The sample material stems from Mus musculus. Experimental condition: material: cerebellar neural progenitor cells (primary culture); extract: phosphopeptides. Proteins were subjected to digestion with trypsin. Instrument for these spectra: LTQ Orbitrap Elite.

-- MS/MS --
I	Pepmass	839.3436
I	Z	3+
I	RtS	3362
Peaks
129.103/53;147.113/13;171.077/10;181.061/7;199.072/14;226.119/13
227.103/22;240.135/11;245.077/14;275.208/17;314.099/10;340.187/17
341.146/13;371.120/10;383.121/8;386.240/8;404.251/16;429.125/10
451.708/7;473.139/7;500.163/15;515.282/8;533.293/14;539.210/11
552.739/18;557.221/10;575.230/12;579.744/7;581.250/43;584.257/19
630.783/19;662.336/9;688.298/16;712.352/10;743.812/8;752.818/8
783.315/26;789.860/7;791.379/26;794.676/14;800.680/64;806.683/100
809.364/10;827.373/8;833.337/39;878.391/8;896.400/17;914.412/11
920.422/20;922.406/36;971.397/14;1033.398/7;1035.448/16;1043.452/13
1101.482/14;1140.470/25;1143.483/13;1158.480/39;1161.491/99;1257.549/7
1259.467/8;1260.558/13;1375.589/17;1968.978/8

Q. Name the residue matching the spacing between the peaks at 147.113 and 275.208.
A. The spacing comes out at 128.095. That corresponds to lysine (K), residue mass 128.095.

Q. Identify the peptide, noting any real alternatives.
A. ESDDKPEIEDVGS[Phospho]DEEEEEKK
Conf.: almost certain
Competing matches: none found

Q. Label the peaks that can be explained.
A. 129.103 -> y1-H2O; 147.113 -> y1; 199.072 -> b2-H2O; 227.103 -> int(PE); 245.077 -> int(ED); 275.208 -> y2; 314.099 -> b3-H2O; 340.187 -> int(PEI); 386.240 -> y3-H2O; 404.251 -> y3; 429.125 -> b4-H2O; 451.708 -> y7-H2O^2; 515.282 -> y4-H2O; 533.293 -> y4; 552.739 -> y9-H3PO4^2; 557.221 -> b5-H2O; 575.230 -> b5; 579.744 -> b10^2; 581.250 -> y10-H3PO4^2; 584.257 -> int(PEIED); 630.783 -> y11-H3PO4^2; 662.336 -> y5; 688.298 -> y12-H3PO4^2; 752.818 -> y13-H3PO4^2; 783.315 -> b7-H2O; 791.379 -> y6; 806.683 -> p-H3PO4^3; 809.364 -> y14-H3PO4^2; 833.337 -> p-H2O^3; 896.400 -> b8-H2O; 914.412 -> b8; 920.422 -> y7; 922.406 -> y16-H3PO4^2; 971.397 -> y16^2; 1035.448 -> y8; 1043.452 -> b9; 1101.482 -> y19-H3PO4^2; 1140.470 -> b10-H2O; 1158.480 -> b10; 1161.491 -> y10-H3PO4; 1257.549 -> b11; 1259.467 -> y10; 1260.558 -> y11-H3PO4; 1375.589 -> y12-H3PO4

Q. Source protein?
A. Heat shock protein HSP 90-alpha (Hsp90aa1, P07901), residues 251 to 271.